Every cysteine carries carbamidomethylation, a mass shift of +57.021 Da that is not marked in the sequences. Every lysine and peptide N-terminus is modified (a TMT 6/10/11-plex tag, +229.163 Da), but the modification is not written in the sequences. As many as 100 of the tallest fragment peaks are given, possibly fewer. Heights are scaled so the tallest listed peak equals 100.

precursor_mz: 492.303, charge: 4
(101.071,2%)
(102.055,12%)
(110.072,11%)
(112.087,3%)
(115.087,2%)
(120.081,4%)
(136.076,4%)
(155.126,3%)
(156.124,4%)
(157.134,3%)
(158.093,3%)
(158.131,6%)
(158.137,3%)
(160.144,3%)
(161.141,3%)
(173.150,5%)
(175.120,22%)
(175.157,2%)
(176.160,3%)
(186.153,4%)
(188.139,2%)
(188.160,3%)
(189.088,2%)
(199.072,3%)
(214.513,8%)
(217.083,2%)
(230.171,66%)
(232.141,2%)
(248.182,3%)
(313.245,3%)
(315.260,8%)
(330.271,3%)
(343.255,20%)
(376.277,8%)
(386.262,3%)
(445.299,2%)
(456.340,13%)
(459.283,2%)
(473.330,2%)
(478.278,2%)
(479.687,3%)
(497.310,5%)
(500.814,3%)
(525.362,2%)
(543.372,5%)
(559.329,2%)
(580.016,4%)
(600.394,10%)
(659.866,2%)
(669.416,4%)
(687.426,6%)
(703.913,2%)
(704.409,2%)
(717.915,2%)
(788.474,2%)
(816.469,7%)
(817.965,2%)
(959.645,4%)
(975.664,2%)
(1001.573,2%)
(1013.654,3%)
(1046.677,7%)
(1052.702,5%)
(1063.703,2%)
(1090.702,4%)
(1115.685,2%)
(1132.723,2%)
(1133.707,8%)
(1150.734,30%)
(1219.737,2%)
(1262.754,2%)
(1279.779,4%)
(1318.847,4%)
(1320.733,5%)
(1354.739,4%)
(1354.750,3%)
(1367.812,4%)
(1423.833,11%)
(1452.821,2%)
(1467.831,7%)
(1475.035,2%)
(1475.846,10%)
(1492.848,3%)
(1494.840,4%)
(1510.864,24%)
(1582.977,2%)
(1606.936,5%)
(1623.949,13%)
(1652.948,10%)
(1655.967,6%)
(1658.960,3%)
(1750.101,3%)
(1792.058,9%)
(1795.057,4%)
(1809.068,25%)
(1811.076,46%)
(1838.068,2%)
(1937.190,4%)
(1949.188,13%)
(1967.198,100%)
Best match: LLSGSESSSKKR 0.99
Chemical formula: C76[13C]12H155N20[15N]3O26; Intensity explained: 41%; Cleavages seen: 9 of 11; Organism: Homo sapiens
Assignments:
y1 175.120
y5 1063.703
y6 1150.734
y7 1279.779
y9 1423.833
y10 1510.864
y11 1623.949
b1 343.255
b2 456.340
b3 543.372
b4 600.394
b5 687.426
b6 816.469
b10++ 717.915
y1-NH3 158.093
y4-NH3 959.645
y5-NH3 1046.677
y6-H2O 1132.723
y6-NH3 1133.707
y7-NH3 1262.754
y10-H2O 1492.848
b3-H2O 525.362
b5-H2O 669.416
a1 315.260
a6 788.474
imm(E) 102.055
imm(R-NH3) 112.087
intact tag 230.171

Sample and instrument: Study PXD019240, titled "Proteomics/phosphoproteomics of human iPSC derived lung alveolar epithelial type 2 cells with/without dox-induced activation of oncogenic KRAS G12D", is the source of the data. The sample comes from Homo sapiens. Sample conditions: strain: iPSC line with NKX2-1 GFP and SFTPC tdTomato reporters; material: iPSC-derived alveolar epithelial type 2 cells; genotype: doxycycline-inducible KRAS G12D in AAVS1; extract: whole proteome; tmt mix: doxycycline vs vehicle. Protease used: trypsin. Source instrument: Q Exactive HF-X. Where isotope peaks gave a fragment's charge, it was converted to its singly charged m/z.